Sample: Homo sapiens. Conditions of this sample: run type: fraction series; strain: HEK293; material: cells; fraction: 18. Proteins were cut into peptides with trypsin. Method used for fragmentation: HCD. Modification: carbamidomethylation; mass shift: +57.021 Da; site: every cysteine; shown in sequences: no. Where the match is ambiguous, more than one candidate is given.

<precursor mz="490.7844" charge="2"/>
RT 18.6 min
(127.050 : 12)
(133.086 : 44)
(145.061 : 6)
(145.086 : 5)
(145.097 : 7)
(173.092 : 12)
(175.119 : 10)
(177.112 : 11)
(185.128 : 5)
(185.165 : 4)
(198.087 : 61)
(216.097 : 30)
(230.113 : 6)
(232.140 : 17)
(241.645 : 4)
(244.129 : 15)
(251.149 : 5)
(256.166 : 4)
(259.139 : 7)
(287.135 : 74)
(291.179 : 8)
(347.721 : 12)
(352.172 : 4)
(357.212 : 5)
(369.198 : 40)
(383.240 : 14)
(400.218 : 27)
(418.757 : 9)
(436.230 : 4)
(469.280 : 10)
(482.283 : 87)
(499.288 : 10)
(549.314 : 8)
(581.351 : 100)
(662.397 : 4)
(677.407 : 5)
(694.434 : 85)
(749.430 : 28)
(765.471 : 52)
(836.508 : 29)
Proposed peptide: [+43.0058]-TAALVLHGR (high)
Molecular formula: C42H73N15O12; Monoisotopic mass: 979.5563 Da; Intensity explained: 83%; Taxon: Homo sapiens; Measured neutral mass: 979.554 Da; Order taken from the database: none
Peak identities: 145.061 is b(1); 175.119 is y(1); 185.128 is int AL; 198.087 is b(2)-H2O; 216.097 is b(2); 232.140 is y(2); 241.645 is y(4)(2+); 251.149 is int LH; 256.166 is int AAL; 259.139 is a(3); 287.135 is b(3); 291.179 is y(5)(2+); 347.721 is y(6)(2+); 352.172 is y(3)-NH3; 369.198 is y(3); 383.240 is y(7)(2+); 400.218 is b(4); 418.757 is y(8)(2+); 482.283 is y(4); 499.288 is b(5); 581.351 is y(5); 677.407 is y(6)-NH3; 694.434 is y(6); 749.430 is b(7); 765.471 is y(7); 836.508 is y(8)